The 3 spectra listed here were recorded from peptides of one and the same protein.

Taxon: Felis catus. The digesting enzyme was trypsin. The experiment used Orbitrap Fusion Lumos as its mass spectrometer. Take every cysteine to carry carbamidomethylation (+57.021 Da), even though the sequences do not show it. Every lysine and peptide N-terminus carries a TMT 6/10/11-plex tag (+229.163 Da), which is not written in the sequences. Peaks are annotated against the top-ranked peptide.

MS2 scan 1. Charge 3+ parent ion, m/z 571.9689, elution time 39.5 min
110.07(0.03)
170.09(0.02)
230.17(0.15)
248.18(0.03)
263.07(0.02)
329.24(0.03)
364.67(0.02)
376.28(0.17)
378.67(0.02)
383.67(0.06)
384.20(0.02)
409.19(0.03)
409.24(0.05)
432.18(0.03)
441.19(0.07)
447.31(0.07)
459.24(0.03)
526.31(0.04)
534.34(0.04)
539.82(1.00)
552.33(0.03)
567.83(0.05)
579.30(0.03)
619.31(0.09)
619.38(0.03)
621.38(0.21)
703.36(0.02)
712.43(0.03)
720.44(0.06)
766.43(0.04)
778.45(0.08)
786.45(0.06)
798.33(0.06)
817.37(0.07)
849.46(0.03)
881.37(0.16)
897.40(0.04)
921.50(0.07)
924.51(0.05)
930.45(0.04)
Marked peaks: 376.28 -> y1 +K | 447.31 -> y2 +A | 534.34 -> y3 +S | 621.38 -> y4 +S | 720.44 -> y5 +V | 619.31 -> b5 | 881.37 -> b7 +M[Oxidation]D | 817.37 -> b7-64 | 930.45 -> b8-64 | 230.17 -> whole tag
Possible identities:
  GM[Oxidation]GGAM[Oxidation]DLVSSAK, 0.99

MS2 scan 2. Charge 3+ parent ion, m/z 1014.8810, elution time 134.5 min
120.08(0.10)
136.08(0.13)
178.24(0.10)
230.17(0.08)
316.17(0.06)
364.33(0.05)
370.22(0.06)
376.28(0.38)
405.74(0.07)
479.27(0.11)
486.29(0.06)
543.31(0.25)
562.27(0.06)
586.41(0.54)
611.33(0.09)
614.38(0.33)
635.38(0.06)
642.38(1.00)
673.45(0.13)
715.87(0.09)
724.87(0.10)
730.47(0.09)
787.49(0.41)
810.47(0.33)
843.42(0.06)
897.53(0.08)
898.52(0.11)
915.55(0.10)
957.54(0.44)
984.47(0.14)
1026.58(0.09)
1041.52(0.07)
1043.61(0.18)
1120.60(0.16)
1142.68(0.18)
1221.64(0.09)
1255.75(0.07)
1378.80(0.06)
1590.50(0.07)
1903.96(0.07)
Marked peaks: 376.28 -> y1 +K | 586.41 -> y3 +PI | 673.45 -> y4 +S | 730.47 -> y5 +G | 787.49 -> y6 +G | 915.55 -> y7 +Q | 1043.61 -> y8 +Q | 1142.68 -> y9 +V | 1255.75 -> y10 +L | 486.29 -> b4 | 543.31 -> b5 +G | 642.38 -> b6 +V | 810.47 -> b8 +PA | 957.54 -> b9 +F | 1120.60 -> b10 +Y | 1221.64 -> b11 +T | 897.53 -> y7-18 | 898.52 -> y7-17 | 1026.58 -> y8-17 | 614.38 -> a6 | 316.17 -> int. PAF | 120.08 -> F immonium | 136.08 -> Y immonium | 230.17 -> whole tag
Possible identities:
  AGGAGVPAFYTSTGYGTLVQQGGSPIK, 0.99

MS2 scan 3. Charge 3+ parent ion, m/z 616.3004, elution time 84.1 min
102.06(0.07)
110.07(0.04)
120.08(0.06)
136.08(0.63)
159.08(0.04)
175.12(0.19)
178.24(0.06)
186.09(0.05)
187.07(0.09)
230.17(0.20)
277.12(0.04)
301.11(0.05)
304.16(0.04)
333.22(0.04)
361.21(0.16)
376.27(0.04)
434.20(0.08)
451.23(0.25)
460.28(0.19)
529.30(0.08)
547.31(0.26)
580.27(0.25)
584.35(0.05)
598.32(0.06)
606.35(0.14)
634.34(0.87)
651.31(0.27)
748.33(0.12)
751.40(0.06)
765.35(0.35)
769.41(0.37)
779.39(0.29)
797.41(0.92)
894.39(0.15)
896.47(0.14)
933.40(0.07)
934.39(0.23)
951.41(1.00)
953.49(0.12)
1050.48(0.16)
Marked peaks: 175.12 -> y1 +R | 304.16 -> y2 +E | 451.23 -> y3 +F | 580.27 -> y4 +E | 651.31 -> y5 +A | 765.35 -> y6 +N | 894.39 -> y7 +E | 951.41 -> y8 +G | 1050.48 -> y9 +V | 361.21 -> b1 +M | 460.28 -> b2 +V | 547.31 -> b3 +S | 634.34 -> b4 +S | 797.41 -> b5 +Y | 896.47 -> b6 +V | 953.49 -> b7 +G | 434.20 -> y3-17 | 748.33 -> y6-17 | 933.40 -> y8-18 | 934.39 -> y8-17 | 529.30 -> b3-18 | 779.39 -> b5-18 | 333.22 -> a1 | 606.35 -> a4 | 769.41 -> a5 | 159.08 -> int. GE-28 | 186.09 -> int. NA | 187.07 -> int. GE | 277.12 -> int. EF | 301.11 -> int. GEN | 102.06 -> E immonium | 120.08 -> F immonium | 136.08 -> Y immonium | 230.17 -> whole tag
Possible identities:
  MVSSYVGENAEFER, 0.99

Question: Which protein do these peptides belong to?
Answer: Succinyl-CoA:3-ketoacid-coenzyme A transferase (OXCT1, A0ABI7Z1F6).

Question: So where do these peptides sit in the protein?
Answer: MVSSYVGENAEFER (111-124), AGGAGVPAFYTSTGYGTLVQQGGSPIK (147-173), GMGGAMDLVSSAK (422-434).

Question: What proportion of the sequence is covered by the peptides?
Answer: 54 of the 562 residues, or 10%.